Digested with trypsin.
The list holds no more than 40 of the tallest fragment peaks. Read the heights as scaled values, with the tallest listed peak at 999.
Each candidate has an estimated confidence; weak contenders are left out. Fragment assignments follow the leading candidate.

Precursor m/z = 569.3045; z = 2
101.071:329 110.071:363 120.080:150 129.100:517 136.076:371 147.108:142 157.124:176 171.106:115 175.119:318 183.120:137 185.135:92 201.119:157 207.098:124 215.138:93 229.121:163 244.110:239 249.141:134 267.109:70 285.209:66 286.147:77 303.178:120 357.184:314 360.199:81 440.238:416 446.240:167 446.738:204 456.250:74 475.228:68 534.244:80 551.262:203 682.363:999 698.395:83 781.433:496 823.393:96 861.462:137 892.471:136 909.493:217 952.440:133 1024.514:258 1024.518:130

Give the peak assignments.
175.12 (y1 +R) | 303.18 (y2 +Q) | 440.24 (y3 +H) | 682.36 (y5 +LE) | 781.43 (y6 +V) | 909.49 (y7 +Q) | 1024.52 (y8 +D) | 229.12 (b2 +LD) | 456.25 (b4 +QV) | 892.47 (y7-NH3) | 446.24 (y7-H2O 2+) | 446.74 (y7-NH3 2+) | 267.11 (internal EH) | 101.07 (Q immonium) | 110.07 (H immonium)

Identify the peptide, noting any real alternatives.
#1 LDQVLEHQR: 0.99

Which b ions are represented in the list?
b2 and b4.

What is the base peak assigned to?
m/z 682.363 = y5; the last 5 residues (LEHQR), charge 1+.